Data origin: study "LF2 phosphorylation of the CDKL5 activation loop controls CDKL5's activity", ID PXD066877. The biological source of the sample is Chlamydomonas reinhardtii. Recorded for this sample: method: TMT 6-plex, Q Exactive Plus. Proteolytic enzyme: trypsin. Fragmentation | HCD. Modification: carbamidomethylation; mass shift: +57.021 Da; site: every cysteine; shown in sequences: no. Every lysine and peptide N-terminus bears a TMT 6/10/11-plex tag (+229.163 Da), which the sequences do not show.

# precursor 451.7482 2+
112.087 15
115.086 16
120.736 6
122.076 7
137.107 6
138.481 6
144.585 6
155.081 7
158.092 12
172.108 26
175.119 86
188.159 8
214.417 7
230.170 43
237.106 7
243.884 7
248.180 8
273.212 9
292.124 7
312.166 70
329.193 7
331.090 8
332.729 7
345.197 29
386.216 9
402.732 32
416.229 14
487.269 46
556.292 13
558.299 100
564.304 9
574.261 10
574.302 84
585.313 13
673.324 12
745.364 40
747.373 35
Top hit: DAASPGR (prob. 90%)
Elemental formula: C34[13C]4H64N11[15N]O13; Intensity explained: 64%; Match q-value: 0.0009; Species: Chlamydomonas reinhardtii; Stretches of unproven order: P5-G6
What each peak is:
* 175.12 = y1
* 329.19 = y3
* 558.30 = y6
* 345.20 = b1
* 416.23 = b2
* 487.27 = b3
* 574.30 = b4
* 158.09 = y1-NH3
* 312.17 = y3-NH3
* 556.29 = b4-H2O
* 155.08 = int(PG)
* 112.09 = imm R-NH3
* 230.17 = intact tag